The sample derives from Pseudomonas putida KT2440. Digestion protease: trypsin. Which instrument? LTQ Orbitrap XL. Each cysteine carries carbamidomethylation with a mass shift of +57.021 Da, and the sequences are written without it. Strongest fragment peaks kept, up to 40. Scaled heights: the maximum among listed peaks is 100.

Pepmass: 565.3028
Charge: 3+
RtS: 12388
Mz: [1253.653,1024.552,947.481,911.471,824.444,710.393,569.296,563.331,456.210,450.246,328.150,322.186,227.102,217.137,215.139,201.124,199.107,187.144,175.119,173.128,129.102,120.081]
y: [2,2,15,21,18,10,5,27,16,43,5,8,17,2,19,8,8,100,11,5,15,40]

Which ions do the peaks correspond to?
175.119 is y1, 322.186 is y2, 450.246 is y3, 563.331 is y4, 710.393 is y5, 824.444 is y6, 911.471 is y7, 1024.552 is y8, 1253.653 is y10, 215.139 is b2, 187.144 is a2, 173.128 is int. LS-CO, 199.107 is int. PE-CO, 201.124 is int. LS, 227.102 is int. PE, 328.150 is int. PET, 456.210 is int. PETQ, 120.081 is Imm-F

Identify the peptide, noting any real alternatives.
#1 TLPETQLSNFIQFR, probability 99%

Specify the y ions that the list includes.
y1, y2, y3, y4, y5, y6, y7, y8 and y10.

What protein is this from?
RNA polymerase-associated protein RapA (rapA, Q88NR0), residues 96 to 109.

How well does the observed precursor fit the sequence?
Error +1.8 ppm vs. calculated m/z 565.3018.